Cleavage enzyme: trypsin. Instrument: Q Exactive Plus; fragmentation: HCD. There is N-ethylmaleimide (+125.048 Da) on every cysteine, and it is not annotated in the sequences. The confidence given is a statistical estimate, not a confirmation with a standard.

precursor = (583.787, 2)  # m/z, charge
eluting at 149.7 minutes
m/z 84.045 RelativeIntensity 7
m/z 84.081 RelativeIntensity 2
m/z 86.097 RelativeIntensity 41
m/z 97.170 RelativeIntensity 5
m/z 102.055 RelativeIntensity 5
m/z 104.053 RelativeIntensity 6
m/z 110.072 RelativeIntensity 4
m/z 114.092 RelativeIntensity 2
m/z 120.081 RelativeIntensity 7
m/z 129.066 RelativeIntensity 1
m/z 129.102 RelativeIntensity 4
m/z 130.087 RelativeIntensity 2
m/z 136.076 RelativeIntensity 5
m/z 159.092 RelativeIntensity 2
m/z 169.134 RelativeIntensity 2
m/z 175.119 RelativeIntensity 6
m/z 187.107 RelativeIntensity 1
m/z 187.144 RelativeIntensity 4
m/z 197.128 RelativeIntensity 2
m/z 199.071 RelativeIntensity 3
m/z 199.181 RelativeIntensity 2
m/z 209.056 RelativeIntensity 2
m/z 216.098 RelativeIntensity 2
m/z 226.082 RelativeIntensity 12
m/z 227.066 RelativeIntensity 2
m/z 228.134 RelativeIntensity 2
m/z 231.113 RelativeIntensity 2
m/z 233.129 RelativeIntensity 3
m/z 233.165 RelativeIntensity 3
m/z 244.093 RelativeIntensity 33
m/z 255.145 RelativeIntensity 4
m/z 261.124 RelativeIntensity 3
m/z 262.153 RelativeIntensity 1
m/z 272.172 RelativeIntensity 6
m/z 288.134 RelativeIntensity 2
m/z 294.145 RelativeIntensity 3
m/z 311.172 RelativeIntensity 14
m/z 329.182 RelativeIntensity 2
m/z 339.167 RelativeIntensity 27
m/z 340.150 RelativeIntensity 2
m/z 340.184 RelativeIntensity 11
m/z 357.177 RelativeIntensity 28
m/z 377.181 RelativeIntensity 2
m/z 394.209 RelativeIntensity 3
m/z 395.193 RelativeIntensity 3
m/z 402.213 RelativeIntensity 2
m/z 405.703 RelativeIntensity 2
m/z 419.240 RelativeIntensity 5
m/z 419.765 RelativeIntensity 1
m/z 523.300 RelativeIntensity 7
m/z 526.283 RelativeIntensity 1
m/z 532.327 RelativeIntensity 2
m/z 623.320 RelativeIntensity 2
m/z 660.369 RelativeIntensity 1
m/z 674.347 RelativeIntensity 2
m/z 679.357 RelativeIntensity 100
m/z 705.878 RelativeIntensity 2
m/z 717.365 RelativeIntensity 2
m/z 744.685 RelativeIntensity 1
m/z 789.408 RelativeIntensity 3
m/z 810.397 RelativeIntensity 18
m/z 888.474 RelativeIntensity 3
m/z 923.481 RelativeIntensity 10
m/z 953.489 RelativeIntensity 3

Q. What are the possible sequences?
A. {"ENLMPYFPR": 0.99}

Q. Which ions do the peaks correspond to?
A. 84.045: Imm-E-H2O; 86.097: Imm-L/I; 102.055: a1; 104.053: Imm-M; 120.081: Imm-F; 136.076: Imm-Y; 175.119: y1; 216.098: a2; 226.082: b2-H2O; 227.066: b2-NH3; 228.134: internal-NL; 233.129: internal-PY-CO; 244.093: b2; 255.145: y2-NH3; 261.124: internal-PY; 272.172: y2; 329.182: a3; 339.167: b3-H2O; 340.150: b3-NH3; 340.184: y5++; 357.177: b3; 402.213: y3-NH3; 405.703: y6++; 419.240: y3; 679.357: y5; 810.397: y6; 923.481: y7

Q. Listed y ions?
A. y1, y2, y3, y5, y6 and y7.

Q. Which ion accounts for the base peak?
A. m/z 679.357: y5, the last 5 residues (PYFPR), charge 1+.